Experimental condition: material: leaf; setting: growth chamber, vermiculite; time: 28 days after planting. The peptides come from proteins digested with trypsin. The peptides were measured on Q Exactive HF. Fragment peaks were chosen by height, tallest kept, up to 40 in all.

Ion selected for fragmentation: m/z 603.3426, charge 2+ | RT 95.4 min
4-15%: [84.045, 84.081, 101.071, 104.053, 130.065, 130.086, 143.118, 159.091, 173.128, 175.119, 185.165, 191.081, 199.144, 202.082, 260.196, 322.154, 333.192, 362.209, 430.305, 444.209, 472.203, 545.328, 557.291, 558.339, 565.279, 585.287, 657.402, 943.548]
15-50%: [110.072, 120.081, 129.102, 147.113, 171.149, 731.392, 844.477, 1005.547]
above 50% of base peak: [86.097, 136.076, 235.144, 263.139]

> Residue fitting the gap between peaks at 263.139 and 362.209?
Here the gap is 99.070, a match for valine (V) with its residue mass of 99.068.

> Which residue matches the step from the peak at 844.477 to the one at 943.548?
Observed difference: 99.071. Matching residue: valine (V). Residue mass: 99.068.

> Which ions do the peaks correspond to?
84.045,immonium E-H2O
84.081,immonium K-NH3
86.097,immonium L/I
129.102,y(1)-H2O+
130.086,y(1)-NH3+
136.076,immonium Y
147.113,y(1)+
235.144,a(2)+
260.196,y(2)+
263.139,b(2)+
362.209,b(3)+
430.305,y(4)+
545.328,y(5)+
731.392,y(7)+
844.477,y(8)+
943.548,y(9)+

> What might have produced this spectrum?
{"VYVIGEDGILK": "very strong"}